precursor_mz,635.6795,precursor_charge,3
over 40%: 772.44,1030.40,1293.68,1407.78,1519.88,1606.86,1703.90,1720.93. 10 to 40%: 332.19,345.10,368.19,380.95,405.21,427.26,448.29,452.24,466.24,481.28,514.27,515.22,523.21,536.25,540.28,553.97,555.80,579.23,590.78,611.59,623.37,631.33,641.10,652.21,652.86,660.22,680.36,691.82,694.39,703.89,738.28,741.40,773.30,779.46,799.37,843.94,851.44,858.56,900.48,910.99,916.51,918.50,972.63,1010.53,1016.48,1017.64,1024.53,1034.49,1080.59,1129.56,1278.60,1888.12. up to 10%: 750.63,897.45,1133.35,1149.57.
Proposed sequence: ALNSIIDVYHK[Formyl]YSLIK
Reliability: strong
Not ruled out: none in contention
Modifications: formylation on K11
Molecular formula: C89H141N21O25
Error: -12.6 ppm
Matched intensity: 37%
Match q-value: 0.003
Species: Homo sapiens
Precursor neutral mass: 1904.017 Da
Order taken from the database: A1-L2, D7-V8, Y12-K16
Peaks accounted for: y14 at 1720.93, y10 at 1293.68, y12 at 1519.88, y13 at 1606.86, y14-NH3 at 1703.90, y5 at 623.37, y11 2+ at 703.89, y8 2+ at 540.28, y7 at 916.51, b5-H2O at 481.28, y6 at 779.46, b4-H2O at 368.19, int DVYH at 515.22

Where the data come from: Sample source (organism): Homo sapiens. Experimental condition: material: esophageal biopsy. Peptides were produced with trypsin as the protease. Measured on timsTOF Pro 2.